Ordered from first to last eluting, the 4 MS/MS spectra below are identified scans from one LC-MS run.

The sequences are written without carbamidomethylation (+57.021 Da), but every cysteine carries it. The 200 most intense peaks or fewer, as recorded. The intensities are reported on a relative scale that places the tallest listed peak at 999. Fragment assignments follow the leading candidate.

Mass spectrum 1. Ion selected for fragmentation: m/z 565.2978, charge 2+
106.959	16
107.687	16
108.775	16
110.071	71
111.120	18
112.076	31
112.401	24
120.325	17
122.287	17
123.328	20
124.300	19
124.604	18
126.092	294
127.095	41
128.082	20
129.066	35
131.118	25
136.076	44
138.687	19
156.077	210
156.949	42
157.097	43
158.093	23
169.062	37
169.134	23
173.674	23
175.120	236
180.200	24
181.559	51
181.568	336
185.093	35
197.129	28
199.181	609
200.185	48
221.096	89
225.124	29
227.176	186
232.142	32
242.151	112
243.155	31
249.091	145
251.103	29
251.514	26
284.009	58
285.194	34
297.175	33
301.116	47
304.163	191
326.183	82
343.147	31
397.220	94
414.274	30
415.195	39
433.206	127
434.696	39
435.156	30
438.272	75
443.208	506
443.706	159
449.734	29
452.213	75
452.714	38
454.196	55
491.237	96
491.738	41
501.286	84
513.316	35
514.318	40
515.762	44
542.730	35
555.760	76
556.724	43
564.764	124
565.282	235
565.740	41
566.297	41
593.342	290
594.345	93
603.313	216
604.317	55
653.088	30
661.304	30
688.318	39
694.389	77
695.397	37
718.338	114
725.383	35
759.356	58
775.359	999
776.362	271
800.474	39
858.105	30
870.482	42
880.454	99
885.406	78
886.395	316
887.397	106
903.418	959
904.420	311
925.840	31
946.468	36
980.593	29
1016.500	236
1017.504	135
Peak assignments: [(175.120, "y1 +R"), (304.163, "y2 +E"), (433.206, "y3 +E"), (603.313, "y4 +K[Acetyl]"), (718.338, "y5 +D"), (775.359, "y6 +G"), (903.418, "y7 +Q"), (452.213, "y7²⁺"), (1016.500, "y8 +L"), (227.176, "b2 +IL"), (158.093, "y1-NH3"), (415.195, "y3-H2O"), (885.406, "y7-H2O"), (886.395, "y7-NH3"), (443.208, "y7-H2O²⁺"), (199.181, "a2"), (242.151, "int(LQ)"), (301.116, "int(QGD)"), (126.092, "Imm-K(ac)-NH3"), (127.095, "Imm-K(ac)-NH3 M+1"), (200.185, "a2 M+1"), (243.155, "int(LQ) M+1"), (443.706, "y7-H2O²⁺ M+1"), (452.714, "y7²⁺ M+1"), (604.317, "y4 M+1"), (776.362, "y6 M+1"), (887.397, "y7-NH3 M+1"), (904.420, "y7 M+1"), (1017.504, "y8 M+1")]
Assignment: ILQGDK[Acetyl]EER
Assignment confidence: 0.99
Molecular formula: C47H80N14O18
Backbone bonds with an ion: 8 of 8
Residues the ladder does not order: none

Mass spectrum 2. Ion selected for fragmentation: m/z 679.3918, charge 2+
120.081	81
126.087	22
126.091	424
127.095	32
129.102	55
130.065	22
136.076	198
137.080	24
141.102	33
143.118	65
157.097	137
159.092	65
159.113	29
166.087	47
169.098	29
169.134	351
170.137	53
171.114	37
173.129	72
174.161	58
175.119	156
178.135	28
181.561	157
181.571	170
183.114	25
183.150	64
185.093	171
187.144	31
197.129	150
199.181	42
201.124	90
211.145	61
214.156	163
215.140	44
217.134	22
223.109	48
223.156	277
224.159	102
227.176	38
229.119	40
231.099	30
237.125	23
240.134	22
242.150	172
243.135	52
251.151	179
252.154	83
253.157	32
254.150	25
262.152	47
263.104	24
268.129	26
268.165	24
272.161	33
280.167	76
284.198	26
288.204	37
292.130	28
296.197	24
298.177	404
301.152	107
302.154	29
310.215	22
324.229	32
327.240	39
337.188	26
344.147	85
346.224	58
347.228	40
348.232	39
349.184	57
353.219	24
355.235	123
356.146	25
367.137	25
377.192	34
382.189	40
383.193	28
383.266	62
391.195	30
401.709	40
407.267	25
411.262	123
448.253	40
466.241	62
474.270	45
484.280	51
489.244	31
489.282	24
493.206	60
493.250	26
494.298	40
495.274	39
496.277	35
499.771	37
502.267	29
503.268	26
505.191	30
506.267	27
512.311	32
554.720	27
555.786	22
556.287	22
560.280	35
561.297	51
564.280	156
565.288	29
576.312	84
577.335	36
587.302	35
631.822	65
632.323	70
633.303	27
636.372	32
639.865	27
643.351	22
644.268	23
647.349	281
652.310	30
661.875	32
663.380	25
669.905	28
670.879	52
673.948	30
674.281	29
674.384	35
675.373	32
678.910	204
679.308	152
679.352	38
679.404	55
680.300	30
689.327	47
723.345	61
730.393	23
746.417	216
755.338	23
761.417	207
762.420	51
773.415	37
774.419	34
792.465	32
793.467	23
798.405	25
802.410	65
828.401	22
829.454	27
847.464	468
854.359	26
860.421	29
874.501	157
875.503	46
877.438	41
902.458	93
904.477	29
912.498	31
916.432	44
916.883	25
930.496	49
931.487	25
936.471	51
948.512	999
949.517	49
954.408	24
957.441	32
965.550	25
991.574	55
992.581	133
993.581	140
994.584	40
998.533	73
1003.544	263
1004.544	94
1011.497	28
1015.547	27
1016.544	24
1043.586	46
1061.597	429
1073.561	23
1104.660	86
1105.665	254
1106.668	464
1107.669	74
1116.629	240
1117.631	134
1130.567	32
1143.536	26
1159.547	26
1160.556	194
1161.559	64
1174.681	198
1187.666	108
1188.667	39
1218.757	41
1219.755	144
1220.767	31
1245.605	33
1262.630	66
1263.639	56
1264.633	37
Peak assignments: [(175.119, "y1 +R"), (262.152, "y2 +S"), (391.195, "y3 +E"), (561.297, "y4 +K[Acetyl]"), (674.384, "y5 +L"), (761.417, "y6 +S"), (874.501, "y7 +L"), (1003.544, "y8 +E"), (1116.629, "y9 +I"), (1187.666, "y10 +A"), (242.150, "b2 +K[Acetyl]A"), (355.235, "b3 +I"), (484.280, "b4 +E"), (143.118, "a1"), (214.156, "a2"), (327.240, "a3"), (670.879, "prec-NH3²⁺"), (126.091, "Imm-K(ac)-NH3"), (127.095, "Imm-K(ac)-NH3 M+1"), (762.420, "y6 M+1"), (875.503, "y7 M+1"), (1004.544, "y8 M+1"), (1117.631, "y9 M+1"), (1188.667, "y10 M+1")]
Assignment: K[Acetyl]AIELSLK[Acetyl]ESR
Assignment confidence: 0.90
Molecular formula: C59H104N16O20
Backbone bonds with an ion: 10 of 10
Residues the ladder does not order: none

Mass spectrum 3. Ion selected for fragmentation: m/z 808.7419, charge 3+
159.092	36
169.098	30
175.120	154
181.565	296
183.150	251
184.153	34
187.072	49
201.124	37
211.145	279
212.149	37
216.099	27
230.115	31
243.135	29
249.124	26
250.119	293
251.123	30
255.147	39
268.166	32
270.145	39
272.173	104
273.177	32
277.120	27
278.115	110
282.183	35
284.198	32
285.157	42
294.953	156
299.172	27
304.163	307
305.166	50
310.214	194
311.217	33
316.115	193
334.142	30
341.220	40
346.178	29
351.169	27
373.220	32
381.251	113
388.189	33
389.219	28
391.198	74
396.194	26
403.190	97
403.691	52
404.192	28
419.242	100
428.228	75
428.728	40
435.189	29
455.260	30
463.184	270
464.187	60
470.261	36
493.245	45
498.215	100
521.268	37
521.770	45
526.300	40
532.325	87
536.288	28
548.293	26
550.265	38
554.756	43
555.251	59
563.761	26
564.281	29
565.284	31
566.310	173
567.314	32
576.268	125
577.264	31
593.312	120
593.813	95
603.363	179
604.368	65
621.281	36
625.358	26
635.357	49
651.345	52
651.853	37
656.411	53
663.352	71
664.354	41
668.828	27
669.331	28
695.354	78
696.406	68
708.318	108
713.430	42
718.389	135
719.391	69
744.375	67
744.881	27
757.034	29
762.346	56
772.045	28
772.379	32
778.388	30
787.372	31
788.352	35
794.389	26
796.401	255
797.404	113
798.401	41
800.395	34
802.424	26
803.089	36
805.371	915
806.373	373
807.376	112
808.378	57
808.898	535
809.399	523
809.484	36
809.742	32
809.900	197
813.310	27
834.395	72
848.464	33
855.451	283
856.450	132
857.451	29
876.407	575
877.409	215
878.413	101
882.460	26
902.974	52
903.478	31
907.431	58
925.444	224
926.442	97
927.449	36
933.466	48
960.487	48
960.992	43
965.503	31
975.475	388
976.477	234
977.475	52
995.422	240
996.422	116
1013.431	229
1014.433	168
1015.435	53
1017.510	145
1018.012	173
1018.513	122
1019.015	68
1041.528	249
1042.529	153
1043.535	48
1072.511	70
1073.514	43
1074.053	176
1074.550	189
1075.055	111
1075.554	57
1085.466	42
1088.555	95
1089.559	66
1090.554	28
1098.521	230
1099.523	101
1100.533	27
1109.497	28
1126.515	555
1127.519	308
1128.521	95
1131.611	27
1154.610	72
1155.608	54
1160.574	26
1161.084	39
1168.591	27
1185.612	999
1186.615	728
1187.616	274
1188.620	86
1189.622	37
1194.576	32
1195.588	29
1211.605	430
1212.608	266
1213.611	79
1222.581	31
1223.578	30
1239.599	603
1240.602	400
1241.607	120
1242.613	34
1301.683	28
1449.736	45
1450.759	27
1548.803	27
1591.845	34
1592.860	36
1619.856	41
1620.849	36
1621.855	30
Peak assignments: [(175.120, "y1 +R"), (304.163, "y2 +E"), (621.281, "y5 +TTD"), (708.318, "y6 +S"), (805.371, "y7 +P"), (403.190, "y7²⁺"), (876.407, "y8 +A"), (975.475, "y9 +V"), (1088.555, "y10 +L"), (1185.612, "y11 +P"), (593.312, "y11²⁺"), (960.487, "y18²⁺"), (1017.510, "y19²⁺ +N"), (1074.053, "y20²⁺ +I"), (278.115, "b2 +NY"), (391.198, "b3 +I"), (813.310, "b7"), (1013.431, "b9 +LS"), (1126.515, "b10 +L"), (1239.599, "b11 +I"), (1449.736, "b13 +PL"), (1548.803, "b14 +V"), (1619.856, "b15 +A"), (1168.591, "y11-NH3"), (995.422, "b9-H2O"), (1109.497, "b10-NH3"), (1222.581, "b11-NH3"), (250.119, "a2"), (1098.521, "a10"), (1211.605, "a11"), (1591.845, "a15"), (1212.608, "prec²⁺"), (169.098, "int(AP)"), (183.150, "int(IP-CO)"), (201.124, "int(LS)"), (211.145, "int(IP)"), (268.166, "int(VAP)"), (284.198, "int(LVA)"), (285.157, "int(NGL)"), (310.214, "int(PLV)"), (381.251, "int(PLVA)"), (184.153, "int(IP-CO) M+1"), (212.149, "int(IP) M+1"), (251.123, "a2 M+1"), (305.166, "y2 M+1"), (311.217, "int(PLV) M+1"), (403.691, "y7²⁺ M+1"), (404.192, "y7²⁺ M+2"), (593.813, "y11²⁺ M+1"), (806.373, "y7 M+1"), (807.376, "y7 M+2"), (808.378, "y7 M+3"), (877.409, "y8 M+1"), (878.413, "y8 M+2"), (960.992, "y18²⁺ M+1"), (976.477, "y9 M+1"), (977.475, "y9 M+2"), (996.422, "b9-H2O M+1"), (1014.433, "b9 M+1"), (1015.435, "b9 M+2"), (1018.012, "y19²⁺ M+1"), (1018.513, "y19²⁺ M+2"), (1019.015, "y19²⁺ M+3"), (1074.550, "y20²⁺ M+1"), (1075.055, "y20²⁺ M+2"), (1075.554, "y20²⁺ M+3"), (1089.559, "y10 M+1"), (1090.554, "y10 M+2"), (1099.523, "a10 M+1"), (1100.533, "a10 M+2"), (1127.519, "b10 M+1"), (1128.521, "b10 M+2"), (1186.615, "y11 M+1"), (1187.616, "y11 M+2"), (1188.620, "y11 M+3"), (1223.578, "b11-NH3 M+1"), (1240.602, "b11 M+1"), (1241.607, "b11 M+2"), (1242.613, "b11 M+3"), (1592.860, "a15 M+1"), (1620.849, "b15 M+1"), (1621.855, "b15 M+2")]
Assignment: NYINDNGLSLIPLVAPSTTDER with a sodium ion in place of a proton (+21.982 Da); the site is not settled
Assignment confidence: 0.90

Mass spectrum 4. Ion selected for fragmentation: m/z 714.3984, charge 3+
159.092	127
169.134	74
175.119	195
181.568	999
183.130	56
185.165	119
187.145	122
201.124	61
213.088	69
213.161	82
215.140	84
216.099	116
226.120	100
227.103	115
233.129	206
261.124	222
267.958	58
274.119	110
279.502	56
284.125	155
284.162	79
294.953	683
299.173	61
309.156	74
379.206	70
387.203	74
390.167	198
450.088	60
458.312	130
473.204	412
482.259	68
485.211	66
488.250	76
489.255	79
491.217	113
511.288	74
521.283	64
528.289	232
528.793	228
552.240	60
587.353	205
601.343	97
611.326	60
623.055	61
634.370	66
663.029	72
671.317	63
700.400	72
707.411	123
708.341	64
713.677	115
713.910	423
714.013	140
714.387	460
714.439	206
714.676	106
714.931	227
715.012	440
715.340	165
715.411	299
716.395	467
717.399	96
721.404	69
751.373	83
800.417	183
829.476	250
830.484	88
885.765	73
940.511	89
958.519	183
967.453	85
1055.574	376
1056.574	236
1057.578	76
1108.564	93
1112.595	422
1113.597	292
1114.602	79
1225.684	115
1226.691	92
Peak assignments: [(175.119, "y1 +R"), (458.312, "y3 +K[Acetyl]I"), (587.353, "y4 +E"), (716.395, "y5 +E"), (829.476, "y6 +I"), (958.519, "y7 +E"), (1055.574, "y8 +P"), (528.289, "y8²⁺"), (1112.595, "y9 +G"), (1225.684, "y10 +I"), (215.140, "b2 +LT"), (488.250, "b4 +SW"), (601.343, "b5 +I"), (700.400, "b6 +V"), (940.511, "y7-H2O"), (284.162, "b3-H2O"), (187.145, "a2"), (284.125, "int(GPE)"), (299.173, "int(QIG)"), (387.203, "int(SWI)"), (159.092, "Imm-W"), (528.793, "y8²⁺ M+1"), (717.399, "y5 M+1"), (830.484, "y6 M+1"), (1056.574, "y8 M+1"), (1057.578, "y8 M+2"), (1113.597, "y9 M+1"), (1114.602, "y9 M+2"), (1226.691, "y10 M+1")]
Assignment: LTSWIVSQIGPEIEEK[Acetyl]IR picked at isotope +1
Assignment confidence: 0.99
Molecular formula: C97H158N24O30
Backbone bonds with an ion: 13 of 17
Residues the ladder does not order: L1-T2, S3-W4, S7-Q8, K16-I17

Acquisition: The biological source of the sample is Saccharomyces cerevisiae. Sample details: material: cells; medium: medium lacking leucine and uracil. Proteolysis was carried out with trypsin. Instrument: Orbitrap Eclipse (fragmentation by HCD).